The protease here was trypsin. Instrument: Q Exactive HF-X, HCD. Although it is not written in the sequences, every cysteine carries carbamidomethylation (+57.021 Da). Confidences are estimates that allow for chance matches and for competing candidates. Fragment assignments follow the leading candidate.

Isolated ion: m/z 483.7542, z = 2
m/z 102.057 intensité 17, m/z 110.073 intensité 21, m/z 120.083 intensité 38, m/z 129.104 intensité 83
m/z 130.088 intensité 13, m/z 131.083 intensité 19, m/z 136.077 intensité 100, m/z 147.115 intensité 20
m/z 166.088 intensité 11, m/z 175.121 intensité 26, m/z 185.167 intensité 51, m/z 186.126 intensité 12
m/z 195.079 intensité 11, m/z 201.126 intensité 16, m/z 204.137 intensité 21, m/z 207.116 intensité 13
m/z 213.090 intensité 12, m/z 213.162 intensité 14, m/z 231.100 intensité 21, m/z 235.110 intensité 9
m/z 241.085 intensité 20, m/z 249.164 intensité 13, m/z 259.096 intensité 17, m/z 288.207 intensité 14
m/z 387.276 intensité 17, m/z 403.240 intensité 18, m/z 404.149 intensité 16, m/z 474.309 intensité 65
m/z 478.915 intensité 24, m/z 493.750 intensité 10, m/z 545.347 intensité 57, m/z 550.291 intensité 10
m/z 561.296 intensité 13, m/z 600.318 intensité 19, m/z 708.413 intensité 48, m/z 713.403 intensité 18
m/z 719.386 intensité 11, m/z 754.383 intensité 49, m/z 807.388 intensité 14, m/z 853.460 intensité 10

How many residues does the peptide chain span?
Its length is 8 residues.

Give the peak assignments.
136.08: imm. Y, 474.31: y4, 545.35: y5, 185.17: int(VI-28), 708.41: y6, 175.12: y1, 231.10: a2, 241.09: b2-18, 102.06: a1, 387.28: y3, 259.10: b2, 404.15: b3-18, 213.16: int(VI), 288.21: y2, 207.12: int(YA-28), 235.11: int(YA)

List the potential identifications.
{"EEYASVIR": "99%"}

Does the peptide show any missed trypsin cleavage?
None were missed.

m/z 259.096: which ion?
You are looking at b2 at m/z 259.096, which corresponds to the first 2 residues (EE), charge 1+.